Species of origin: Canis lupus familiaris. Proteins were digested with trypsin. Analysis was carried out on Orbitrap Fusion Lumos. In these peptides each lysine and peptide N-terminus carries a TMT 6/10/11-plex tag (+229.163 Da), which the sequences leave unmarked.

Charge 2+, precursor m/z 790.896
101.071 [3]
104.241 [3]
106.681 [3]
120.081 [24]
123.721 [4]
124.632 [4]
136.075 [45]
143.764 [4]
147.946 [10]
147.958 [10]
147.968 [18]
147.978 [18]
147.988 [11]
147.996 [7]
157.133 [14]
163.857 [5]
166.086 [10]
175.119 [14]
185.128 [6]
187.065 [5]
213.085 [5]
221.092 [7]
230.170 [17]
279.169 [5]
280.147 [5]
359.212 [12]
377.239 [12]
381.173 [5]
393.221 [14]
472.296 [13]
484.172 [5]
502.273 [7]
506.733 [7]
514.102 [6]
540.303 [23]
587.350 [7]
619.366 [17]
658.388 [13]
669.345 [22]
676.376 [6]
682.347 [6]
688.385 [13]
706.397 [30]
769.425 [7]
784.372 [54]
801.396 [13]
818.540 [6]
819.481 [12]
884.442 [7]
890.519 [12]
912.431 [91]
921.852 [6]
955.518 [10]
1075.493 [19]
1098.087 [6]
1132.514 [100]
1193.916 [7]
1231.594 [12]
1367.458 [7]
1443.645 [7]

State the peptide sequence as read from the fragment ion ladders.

In neutral form, the 2+ precursor at m/z 790.896 has a mass of 1579.777 Da.

b ions: N-terminus first, starting mass one proton (1.007):
b1 377.239: +376.232 = F with the terminal +229.16
b2 540.303: +163.064 = Y
b3 669.345: +129.042 = E
b4 784.372: +115.027 = D
b5 912.431: +128.059 = Q
b6 1075.493: +163.062 = Y
b7 1132.514: +57.021 = G
b8 1231.594: +99.080 = V
Taking water and the last b ion from MH+ leaves 331.18 = a stretch that the mass alone does not identify

So far the sequence reads FYEDQYGV<331.18>, with masses in place of the unread parts.

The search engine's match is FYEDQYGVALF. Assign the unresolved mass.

331.18 Da is ALF, whose residues add up to 331.190.
Its calculated mass is 1579.776 Da, and the precursor gives 1579.777.

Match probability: 0.99
Ion assignments: 101.07 Imm-Q | 120.08 Imm-F | 136.08 Imm-Y | 157.13 int(AL-CO) | 166.09 y1 | 185.13 int(AL) | 221.09 int(YG) | 230.17 tag ion | 279.17 y2 | 377.24 b1 | 540.30 b2 | 669.35 b3 | 784.37 b4 | 912.43 b5 | 1075.49 b6 | 1132.51 b7 | 1231.59 b8